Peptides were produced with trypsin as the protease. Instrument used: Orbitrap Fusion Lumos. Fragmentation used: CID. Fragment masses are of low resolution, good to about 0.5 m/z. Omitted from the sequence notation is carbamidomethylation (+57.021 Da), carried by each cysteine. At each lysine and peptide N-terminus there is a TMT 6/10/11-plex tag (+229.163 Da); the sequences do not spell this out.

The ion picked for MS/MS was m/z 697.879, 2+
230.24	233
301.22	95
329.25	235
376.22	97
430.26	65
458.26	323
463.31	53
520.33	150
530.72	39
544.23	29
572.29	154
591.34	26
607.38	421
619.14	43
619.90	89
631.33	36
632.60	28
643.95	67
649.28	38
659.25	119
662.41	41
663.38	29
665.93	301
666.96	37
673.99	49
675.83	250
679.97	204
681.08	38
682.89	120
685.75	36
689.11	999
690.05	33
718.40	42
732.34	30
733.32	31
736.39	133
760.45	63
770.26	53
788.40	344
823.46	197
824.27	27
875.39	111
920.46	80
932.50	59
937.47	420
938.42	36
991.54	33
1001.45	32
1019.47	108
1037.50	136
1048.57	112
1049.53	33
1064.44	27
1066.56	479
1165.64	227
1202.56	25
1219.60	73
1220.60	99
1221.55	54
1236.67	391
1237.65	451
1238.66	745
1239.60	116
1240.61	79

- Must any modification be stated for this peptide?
  Nope.

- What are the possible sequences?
  VENSESGSK, confident, 99%

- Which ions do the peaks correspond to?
  * 689.11 = precursor-H2O++
* 1066.56 = y8
* 607.38 = y4
* 937.47 = y7
* 788.40 = b5
* 458.26 = b2
* 329.25 = b1
* 823.46 = y6
* 572.29 = b3
* 520.33 = y3
* 736.39 = y5
* 659.25 = b4
* 1048.57 = y8-H2O
* 875.39 = b6
* 1019.47 = b8
* 376.22 = y1
* 301.22 = a1
* 920.46 = y7-NH3
* 430.26 = a2
* 760.45 = a5
* 932.50 = b7
* 463.31 = y2
* 718.40 = y5-H2O
* 631.33 = a4
* 938.42 = y7 iso1
* 991.54 = a8
* 1001.45 = b8-H2O
* 544.23 = a3
* 824.27 = y6 iso1

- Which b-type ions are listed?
  b1, b2, b3, b4, b5, b6, b7 and b8.

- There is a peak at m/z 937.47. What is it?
  For m/z 937.47, the assignment is y7: the last 7 residues (NSESGSK), charge 1+.